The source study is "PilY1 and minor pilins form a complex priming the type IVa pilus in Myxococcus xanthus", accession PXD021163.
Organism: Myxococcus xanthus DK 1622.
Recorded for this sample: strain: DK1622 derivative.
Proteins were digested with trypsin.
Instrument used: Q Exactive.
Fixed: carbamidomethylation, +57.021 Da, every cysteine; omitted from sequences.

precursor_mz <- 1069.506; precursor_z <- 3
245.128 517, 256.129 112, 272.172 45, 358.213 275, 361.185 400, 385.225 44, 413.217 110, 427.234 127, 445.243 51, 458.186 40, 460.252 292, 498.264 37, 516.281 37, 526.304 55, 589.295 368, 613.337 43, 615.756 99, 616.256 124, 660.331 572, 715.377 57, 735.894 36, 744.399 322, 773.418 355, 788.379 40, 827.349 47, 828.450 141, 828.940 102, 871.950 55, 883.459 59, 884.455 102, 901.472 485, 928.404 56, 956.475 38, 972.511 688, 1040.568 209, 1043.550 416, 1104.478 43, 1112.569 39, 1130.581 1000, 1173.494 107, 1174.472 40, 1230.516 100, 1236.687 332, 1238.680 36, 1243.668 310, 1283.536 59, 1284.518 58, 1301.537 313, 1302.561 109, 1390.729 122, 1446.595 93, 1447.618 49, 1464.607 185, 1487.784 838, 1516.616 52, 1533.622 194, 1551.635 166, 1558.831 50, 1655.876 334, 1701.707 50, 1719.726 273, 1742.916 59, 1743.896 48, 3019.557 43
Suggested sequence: VGEGDTGPNTGGMGAYSPAPFLSAAQLAEVGER
Conf.: 0.99
Other candidates: -
Intensity explained: 87%
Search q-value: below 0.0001
Source protein: Phosphoribosylamine--glycine ligase (purD, Q1D896)
Protein positions: 214-246
Order not shown by the fragments: V1-D5, T6-G7, P8-N9, G11-M13, G31-R33
Peak annotations: y3 = 361.185, y4 = 460.252, y5 = 589.295, y6 = 660.331, y7 = 773.418, y8 = 901.472, y9 = 972.511, y10 = 1043.550, y11 = 1130.581, y12 = 1243.668, y13 = 1390.729, y14 = 1487.784, y14(2+) = 744.399, y15 = 1558.831, y16 = 1655.876, y16(2+) = 828.450, y17 = 1742.916, y17(2+) = 871.950, b5 = 458.186, b7 = 616.256, b9 = 827.349, b10 = 928.404, b13 = 1173.494, b14 = 1230.516, b15 = 1301.537, b16 = 1464.607, b17 = 1551.635, b19 = 1719.726, y8-H2O = 883.459, y8-NH3 = 884.455, y11-H2O = 1112.569, y12-H2O(2+) = 613.337, y14-NH3(2+) = 735.894, b15-H2O = 1283.536, b15-NH3 = 1284.518, b16-H2O = 1446.595, b17-H2O = 1533.622, b19-H2O = 1701.707, PF internal = 245.128, TGP internal = 256.129, PFL internal = 358.213, PAPF internal = 413.217, PFLS internal = 445.243, PFLSA internal = 516.281, PAPFL internal = 526.304